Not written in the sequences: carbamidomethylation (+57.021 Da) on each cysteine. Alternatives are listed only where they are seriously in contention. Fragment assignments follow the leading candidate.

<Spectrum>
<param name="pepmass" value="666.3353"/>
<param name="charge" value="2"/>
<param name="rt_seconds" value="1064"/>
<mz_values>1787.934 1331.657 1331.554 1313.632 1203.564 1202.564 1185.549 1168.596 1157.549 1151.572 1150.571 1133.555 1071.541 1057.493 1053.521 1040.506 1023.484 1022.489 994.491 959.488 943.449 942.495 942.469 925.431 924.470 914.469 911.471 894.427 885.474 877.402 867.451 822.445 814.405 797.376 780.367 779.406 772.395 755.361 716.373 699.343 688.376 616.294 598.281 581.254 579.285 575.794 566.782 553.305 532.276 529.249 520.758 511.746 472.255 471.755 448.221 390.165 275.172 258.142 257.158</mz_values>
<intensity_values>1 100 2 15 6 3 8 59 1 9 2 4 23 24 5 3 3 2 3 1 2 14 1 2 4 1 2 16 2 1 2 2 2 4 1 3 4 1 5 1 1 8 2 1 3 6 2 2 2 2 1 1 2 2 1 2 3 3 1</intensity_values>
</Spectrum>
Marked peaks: 257.158 [y2-H2O], 258.142 [y2-NH3], 275.172 [y2], 390.165 [b3], 471.755 [y8++], 472.255 [y8++ isotope], 529.249 [b9++], 553.305 [PEGLR internal], 575.794 [y10-H2O++], 598.281 [y5-H2O], 616.294 [y5], 688.376 [a6], 699.343 [b6-NH3], 716.373 [b6], 755.361 [y6-NH3], 772.395 [y6], 885.474 [y7], 914.469 [a8], 925.431 [b8-NH3], 942.469 [b8], 942.495 [y8], 1053.521 [y9-H2O], 1057.493 [b9], 1071.541 [y9], 1151.572 [y10-NH3], 1168.596 [y10], 1185.549 [b10], 1331.657 [precursor]
ID: YPEGLRPEDQK
How sure: confident
Modified residues: none; Error: +3.2 ppm; Explained intensity: 75%; From protein: Plasma retinol-binding protein II (LOC109067326, A0A8C1IDV2); Location: 155-165; Neutral mass: 1330.656 Da; Stretches of unproven order: P7-E8

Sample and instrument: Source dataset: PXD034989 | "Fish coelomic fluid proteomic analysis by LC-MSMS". Proteins were subjected to digestion with trypsin. Acquisition was done on timsTOF Pro.